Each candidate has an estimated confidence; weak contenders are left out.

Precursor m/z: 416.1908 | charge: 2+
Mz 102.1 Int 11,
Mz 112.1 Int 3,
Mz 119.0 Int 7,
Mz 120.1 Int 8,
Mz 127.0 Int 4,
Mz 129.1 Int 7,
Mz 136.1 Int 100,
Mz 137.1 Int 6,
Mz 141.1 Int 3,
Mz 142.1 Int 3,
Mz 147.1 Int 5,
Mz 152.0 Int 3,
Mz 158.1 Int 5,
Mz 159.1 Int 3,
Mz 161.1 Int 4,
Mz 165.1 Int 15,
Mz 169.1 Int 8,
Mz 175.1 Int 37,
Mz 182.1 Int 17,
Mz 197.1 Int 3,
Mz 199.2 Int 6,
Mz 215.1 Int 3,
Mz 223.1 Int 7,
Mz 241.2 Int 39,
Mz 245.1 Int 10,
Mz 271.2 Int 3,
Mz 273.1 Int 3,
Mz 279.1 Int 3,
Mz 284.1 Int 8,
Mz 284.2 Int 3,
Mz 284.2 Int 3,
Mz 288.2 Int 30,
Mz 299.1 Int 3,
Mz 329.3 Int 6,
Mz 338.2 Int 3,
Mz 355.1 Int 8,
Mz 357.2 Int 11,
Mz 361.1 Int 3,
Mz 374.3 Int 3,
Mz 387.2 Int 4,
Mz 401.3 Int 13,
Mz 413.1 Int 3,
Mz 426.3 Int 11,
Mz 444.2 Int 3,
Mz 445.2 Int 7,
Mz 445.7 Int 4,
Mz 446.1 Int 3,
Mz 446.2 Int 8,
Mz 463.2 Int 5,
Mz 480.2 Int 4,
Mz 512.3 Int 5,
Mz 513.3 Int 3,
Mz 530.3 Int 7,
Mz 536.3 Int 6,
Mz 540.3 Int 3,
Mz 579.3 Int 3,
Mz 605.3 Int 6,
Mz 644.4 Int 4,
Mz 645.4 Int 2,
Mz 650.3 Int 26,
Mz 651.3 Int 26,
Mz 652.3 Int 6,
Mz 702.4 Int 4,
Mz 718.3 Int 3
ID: T(ph)FSAGIR, 95%
Mods: phosphorylation on T1 | Share of listed intensity explained: 20% | Neutral mass: 830.367 Da
Marked peaks: 175.1 is y1; 288.2 is y2; 650.3 is y6; 446.2 is b5-H3PO4; 120.1 is immonium F; 158.1 is y1-NH3; 271.2 is y2-NH3

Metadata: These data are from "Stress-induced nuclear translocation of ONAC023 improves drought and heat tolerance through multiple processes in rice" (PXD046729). Source organism: Oryza sativa. The sample: strain: Zhonghua 11 (japonica); material: seedlings; extract: anti-FLAG immunoprecipitation, in-gel trypsin digest. MS instrument: LTQ Orbitrap Velos. The fragment scans are low resolution (about ±0.5 m/z).